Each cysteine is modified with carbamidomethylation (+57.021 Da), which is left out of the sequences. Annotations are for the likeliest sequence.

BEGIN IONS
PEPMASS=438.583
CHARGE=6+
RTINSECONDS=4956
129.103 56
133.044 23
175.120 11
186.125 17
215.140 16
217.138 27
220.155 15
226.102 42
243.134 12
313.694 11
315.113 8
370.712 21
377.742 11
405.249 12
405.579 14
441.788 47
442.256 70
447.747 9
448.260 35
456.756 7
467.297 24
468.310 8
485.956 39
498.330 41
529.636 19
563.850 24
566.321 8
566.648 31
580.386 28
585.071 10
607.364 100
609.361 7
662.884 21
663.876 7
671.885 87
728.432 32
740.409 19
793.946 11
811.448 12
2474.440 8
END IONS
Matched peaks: 175.120 = y1 | 313.694 = y5++ | 377.742 = y6++ | 441.788 = y7++ | 498.330 = y8++ | 563.850 = y9++ | 607.364 = y10++ | 405.249 = y10+++ | 671.885 = y11++ | 448.260 = y11+++ | 728.432 = y12++ | 485.956 = y12+++ | 793.946 = y13++ | 529.636 = y13+++ | 467.297 = b5 | 580.386 = b6 | 740.409 = b7 | 370.712 = b7++ | 811.448 = b8 | 456.756 = b9++ | 662.884 = y11-H2O++ | 447.747 = b9-H2O++ | 186.125 = int GK | 215.140 = int LE-CO | 243.134 = int LE | 133.044 = immonium C(cam) | 405.579 = y10+++ isotope
Suggested sequence: AGKPIICATQMLESMIKKPRPTR
P(correct): 99%
Mods: only the fixed ones; Formula: C113H200N34O31S3; Calculated monoisotopic mass: 2625.4281 Da; Bond coverage: 15 of 22; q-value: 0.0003; Stretches of unproven order: A1-I5, P19-T22

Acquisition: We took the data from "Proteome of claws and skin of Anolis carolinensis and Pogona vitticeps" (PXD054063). Organisms in this study: Anolis carolinensis and Pogona vitticeps. Recorded for this sample: material: back skin. Protease: trypsin. The fragmentation method was HCD, and the measurements were made on Orbitrap Exploris 480.